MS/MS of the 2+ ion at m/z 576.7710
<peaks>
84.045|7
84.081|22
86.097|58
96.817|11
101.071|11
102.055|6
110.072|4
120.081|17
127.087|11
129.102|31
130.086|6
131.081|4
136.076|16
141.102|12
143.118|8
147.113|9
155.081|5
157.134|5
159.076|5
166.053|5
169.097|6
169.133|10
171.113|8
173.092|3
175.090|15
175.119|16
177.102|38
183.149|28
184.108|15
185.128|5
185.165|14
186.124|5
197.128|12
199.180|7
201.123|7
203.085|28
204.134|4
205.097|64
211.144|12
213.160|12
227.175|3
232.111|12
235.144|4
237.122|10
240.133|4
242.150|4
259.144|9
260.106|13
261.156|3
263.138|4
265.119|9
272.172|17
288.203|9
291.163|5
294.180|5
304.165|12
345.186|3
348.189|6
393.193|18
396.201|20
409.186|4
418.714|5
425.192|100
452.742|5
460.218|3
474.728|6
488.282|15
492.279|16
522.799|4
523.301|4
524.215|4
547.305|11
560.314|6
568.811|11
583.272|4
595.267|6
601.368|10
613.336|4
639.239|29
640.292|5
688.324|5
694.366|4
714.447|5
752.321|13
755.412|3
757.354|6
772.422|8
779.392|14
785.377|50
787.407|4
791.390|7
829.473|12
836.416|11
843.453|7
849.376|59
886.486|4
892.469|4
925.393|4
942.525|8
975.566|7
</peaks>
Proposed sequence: GFVPIDDSM[Oxidation]R, probability 0.99
Modified residues: oxidation on M9
Theoretical neutral mass: 1151.5281 Da
Intensity explained: 41%
Cleavages seen: 7 of 9
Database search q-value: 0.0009
Neutral mass: 1151.527 Da
Peak identities:
175.119 y1
409.186 y3
524.215 y4
639.239 y5
752.321 y6
849.376 y7
425.192 y7++
474.728 y8++
205.097 b2
304.165 b3
345.186 y3-CH4SO
460.218 y4-CH4SO
688.324 y6-CH4SO
785.377 y7-CH4SO
393.193 y7-CH4SO++
177.102 a2
86.097 immonium L/I
120.081 immonium F

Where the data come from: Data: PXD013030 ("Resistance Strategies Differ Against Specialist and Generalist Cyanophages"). Enzymatic digestion was performed using trypsin. Acquisition: HCD on Q Exactive.